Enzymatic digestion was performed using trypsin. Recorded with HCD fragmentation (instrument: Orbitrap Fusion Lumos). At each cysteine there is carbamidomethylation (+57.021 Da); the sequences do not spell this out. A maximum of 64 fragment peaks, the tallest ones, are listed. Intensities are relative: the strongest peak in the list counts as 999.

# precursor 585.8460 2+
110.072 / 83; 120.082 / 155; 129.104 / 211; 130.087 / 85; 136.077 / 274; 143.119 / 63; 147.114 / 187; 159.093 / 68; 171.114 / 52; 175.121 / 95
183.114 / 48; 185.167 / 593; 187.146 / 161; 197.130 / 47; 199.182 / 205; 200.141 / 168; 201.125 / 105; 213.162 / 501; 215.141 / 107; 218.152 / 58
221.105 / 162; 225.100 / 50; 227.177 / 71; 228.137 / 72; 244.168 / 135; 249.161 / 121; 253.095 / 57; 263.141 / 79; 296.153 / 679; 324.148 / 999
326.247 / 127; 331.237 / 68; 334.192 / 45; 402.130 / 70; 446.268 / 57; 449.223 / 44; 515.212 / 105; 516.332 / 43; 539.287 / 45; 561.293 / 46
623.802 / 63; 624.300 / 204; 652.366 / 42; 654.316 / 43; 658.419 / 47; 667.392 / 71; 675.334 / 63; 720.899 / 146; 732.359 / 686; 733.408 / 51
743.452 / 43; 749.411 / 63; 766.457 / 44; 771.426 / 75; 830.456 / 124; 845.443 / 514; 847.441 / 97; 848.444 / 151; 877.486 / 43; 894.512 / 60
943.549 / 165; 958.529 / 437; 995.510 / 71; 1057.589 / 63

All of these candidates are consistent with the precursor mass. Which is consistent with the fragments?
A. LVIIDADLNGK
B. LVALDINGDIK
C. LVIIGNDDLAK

C, peptide LVIIGNDDLAK. Matching b and y ions: 7 for A, 4 for B and 12 for C.

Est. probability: 0.99
Interpreted peaks:
129.10: y1-H2O
130.09: y1-NH3
147.11: y1
185.17: a2
200.14: y2-H2O
201.13: y2-NH3
213.16: b2
218.15: y2
326.25: b3
331.24: y3
402.13: internal GNDD
446.27: y4
561.29: y5
675.33: y6
732.36: y7
845.44: y8
958.53: y9
1057.59: y10